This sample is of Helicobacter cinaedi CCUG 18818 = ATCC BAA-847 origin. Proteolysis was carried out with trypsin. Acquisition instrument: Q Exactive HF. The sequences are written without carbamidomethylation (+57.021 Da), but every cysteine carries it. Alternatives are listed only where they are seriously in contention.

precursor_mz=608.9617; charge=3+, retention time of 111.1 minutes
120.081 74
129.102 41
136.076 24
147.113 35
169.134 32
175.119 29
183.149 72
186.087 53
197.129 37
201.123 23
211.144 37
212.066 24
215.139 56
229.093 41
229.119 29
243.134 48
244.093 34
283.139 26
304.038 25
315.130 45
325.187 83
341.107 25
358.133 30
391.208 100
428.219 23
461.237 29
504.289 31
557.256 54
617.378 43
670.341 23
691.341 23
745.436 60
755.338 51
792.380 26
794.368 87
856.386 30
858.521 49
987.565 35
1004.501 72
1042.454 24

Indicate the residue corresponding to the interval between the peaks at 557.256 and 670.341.
A gap of 113.085 fits leucine or isoleucine (L/I), residue mass 113.084.

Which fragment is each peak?
ion	m/z
y1 +K	147.113
y4 +DAQ	461.237
y6 +FM(ox)	755.338
y7 +T	856.386
y9 +DA	1042.454
b2 +LE	243.134
b4 +AN	428.219
b5 +E	557.256
b6 +I	670.341
y1-H2O	129.102
y6-CH4SO	691.341
a2	215.139
int EAN	315.130
F immonium	120.081

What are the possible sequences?
LEANEILDATFM(ox)DAQK
P(correct): 0.99

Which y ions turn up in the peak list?
y1, y4, y6, y7 and y9.

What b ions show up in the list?
b2, b4, b5 and b6.